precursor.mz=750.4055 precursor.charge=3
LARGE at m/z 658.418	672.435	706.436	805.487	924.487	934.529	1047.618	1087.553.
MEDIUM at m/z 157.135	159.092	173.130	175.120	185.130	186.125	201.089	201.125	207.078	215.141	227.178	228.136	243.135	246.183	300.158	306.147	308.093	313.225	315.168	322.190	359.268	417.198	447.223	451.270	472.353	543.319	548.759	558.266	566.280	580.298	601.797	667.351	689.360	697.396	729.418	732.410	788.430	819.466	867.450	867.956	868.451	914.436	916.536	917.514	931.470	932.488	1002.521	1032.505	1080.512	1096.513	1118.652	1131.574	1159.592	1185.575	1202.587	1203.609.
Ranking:
  KAITEK(+43.01)C(+57.02)GAEAIEFGEILVK (prob. 0.90)
Modifications: carbamylation on K6 and carbamidomethylation on C7 | Chemical formula: C99H165N25O32S | Bonds covered: 11 of 19 | Precursor neutral mass: 2248.195 Da | Residues the ladder does not order: K1-I3, T4-E5, K6-G8, A9-E10, G15-E16, V19-K20
Fragment ions: 157.135 -> AI-CO internal | 185.130 -> AI internal | 201.089 -> AE internal | 215.141 -> IT internal | 227.178 -> IL internal | 243.135 -> IE internal | 246.183 -> y2 | 300.158 -> GEI internal | 313.225 -> b3 | 359.268 -> y3 | 447.223 -> IEFG internal | 472.353 -> y4 | 543.319 -> b5 | 566.280 -> b10 2+ | 601.797 -> b11 2+ | 658.418 -> y6 | 697.396 -> b6-NH3 | 805.487 -> y7 | 931.470 -> b8 | 934.529 -> y8 | 1047.618 -> y9 | 1118.652 -> y10 | 1185.575 -> b11-NH3 | 1202.587 -> b11

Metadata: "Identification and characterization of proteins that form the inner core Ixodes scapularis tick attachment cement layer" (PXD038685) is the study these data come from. Organisms in this study: Ixodes scapularis and Oryctolagus cuniculus. The study identifies proteins forming the inner core layer of Ixodes scapularis attachment cement, aiming to find targets whose disruption would prevent tick feeding. Cement was isolated by laser-capture microdissection from cryosections of rabbit skin biopsies at sites where adult female ticks had been attached for 6 h or 24 h, and proteins were identified by LC-MS/MS, with unfed tick mouthparts used for comparison. The enzyme used for digestion was trypsin. Measured on Q Exactive HF.